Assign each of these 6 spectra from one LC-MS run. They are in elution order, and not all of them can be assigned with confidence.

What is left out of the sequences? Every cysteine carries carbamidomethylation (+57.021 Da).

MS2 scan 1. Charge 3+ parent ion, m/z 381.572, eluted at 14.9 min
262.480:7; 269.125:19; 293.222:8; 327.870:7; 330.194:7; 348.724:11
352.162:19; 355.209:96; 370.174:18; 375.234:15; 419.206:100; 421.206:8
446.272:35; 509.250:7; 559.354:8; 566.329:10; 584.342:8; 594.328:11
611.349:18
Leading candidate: no reliable match

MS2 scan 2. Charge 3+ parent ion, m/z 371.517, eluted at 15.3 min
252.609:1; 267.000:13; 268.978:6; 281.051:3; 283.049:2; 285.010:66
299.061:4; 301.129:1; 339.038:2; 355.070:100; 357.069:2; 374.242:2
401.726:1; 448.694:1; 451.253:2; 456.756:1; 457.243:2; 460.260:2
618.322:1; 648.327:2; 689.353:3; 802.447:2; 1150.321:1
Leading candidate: unidentified

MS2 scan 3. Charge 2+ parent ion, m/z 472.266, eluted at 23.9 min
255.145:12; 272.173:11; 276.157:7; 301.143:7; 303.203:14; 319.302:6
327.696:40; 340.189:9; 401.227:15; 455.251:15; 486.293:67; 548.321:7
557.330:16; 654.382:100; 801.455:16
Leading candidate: not identified

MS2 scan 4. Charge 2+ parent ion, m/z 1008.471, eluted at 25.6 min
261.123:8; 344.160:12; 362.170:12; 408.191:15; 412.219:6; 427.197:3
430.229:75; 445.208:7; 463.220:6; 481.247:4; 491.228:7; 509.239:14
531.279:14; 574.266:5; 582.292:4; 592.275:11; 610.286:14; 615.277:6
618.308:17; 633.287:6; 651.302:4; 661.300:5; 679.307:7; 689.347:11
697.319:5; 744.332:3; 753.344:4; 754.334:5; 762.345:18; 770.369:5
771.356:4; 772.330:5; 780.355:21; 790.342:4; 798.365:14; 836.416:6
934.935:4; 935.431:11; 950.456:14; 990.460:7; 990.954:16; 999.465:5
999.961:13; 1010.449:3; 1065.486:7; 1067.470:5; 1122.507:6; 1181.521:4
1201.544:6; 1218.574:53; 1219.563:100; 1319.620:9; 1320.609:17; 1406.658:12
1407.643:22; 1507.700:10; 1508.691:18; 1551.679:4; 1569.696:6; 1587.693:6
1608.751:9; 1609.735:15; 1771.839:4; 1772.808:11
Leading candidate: FPYTTSTPGNNFASTPEGK
Chance of being right: 99%
Marked peaks: 261.123 = int(PY), 344.160 = int(PYT-H2O), 362.170 = int(PYT), 408.191 = b3, 412.219 = y4-H2O, 430.229 = y4, 463.220 = int(PYTT), 481.247 = a4, 491.228 = b4-H2O, 509.239 = b4, 531.279 = y5, 582.292 = a5, 592.275 = b5-H2O, 610.286 = b5, 618.308 = y6, 651.302 = int(PYTTST), 679.307 = b6-H2O, 689.347 = y7, 697.319 = b6, 770.369 = a7, 780.355 = b7-H2O, 798.365 = b7, 836.416 = y8, 934.935 = y18++, 950.456 = y9, 999.465 = p-H2O++, 999.961 = p-NH3++, 1201.544 = y12-NH3, 1218.574 = y12, 1319.620 = y13, 1406.658 = y14, 1507.700 = y15, 1508.691 = y15 13C, 1569.696 = b15-NH3, 1608.751 = y16

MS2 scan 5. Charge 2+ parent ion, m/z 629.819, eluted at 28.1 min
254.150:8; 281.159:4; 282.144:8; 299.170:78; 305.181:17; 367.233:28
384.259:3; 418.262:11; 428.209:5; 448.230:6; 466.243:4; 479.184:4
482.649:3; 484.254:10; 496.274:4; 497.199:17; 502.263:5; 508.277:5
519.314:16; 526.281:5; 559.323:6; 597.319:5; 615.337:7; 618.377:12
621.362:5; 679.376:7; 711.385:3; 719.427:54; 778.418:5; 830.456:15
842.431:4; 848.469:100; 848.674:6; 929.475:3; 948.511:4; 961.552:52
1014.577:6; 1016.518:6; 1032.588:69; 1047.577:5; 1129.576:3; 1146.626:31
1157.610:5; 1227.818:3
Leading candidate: ELSSYFQSGLK
Chance of being right: 80%
Marked peaks: 679.376 = y6, 842.431 = y7, 929.475 = y8, 1016.518 = y9, 1129.576 = y10
Another precursor seems to contribute: INALETVTIASK [z=2] - 299.170 = b3, 305.181 = y3, 519.314 = y5, 618.377 = y6, 719.427 = y7, 848.469 = y8, 961.552 = y9, 1032.588 = y10

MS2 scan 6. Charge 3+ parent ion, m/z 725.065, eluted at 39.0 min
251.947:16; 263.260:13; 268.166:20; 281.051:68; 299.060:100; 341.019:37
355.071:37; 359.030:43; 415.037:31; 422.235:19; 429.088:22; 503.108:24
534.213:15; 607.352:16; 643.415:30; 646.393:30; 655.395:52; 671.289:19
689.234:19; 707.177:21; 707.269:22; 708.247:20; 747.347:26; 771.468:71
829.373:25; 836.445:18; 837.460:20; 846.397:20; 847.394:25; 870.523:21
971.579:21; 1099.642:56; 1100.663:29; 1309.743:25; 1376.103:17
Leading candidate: ETYNSLGVPIGATVQAIQAIK
Chance of being right: 90%
Marked peaks: 268.166 = int(PIG), 643.415 = y6, 646.393 = y13-H2O++, 655.395 = y13++, 771.468 = y7, 846.397 = b8-H2O, 847.394 = b8-NH3, 971.579 = y9, 1099.642 = y11

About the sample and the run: Protein cleavage by trypsin. MS used: Orbitrap Exploris 480.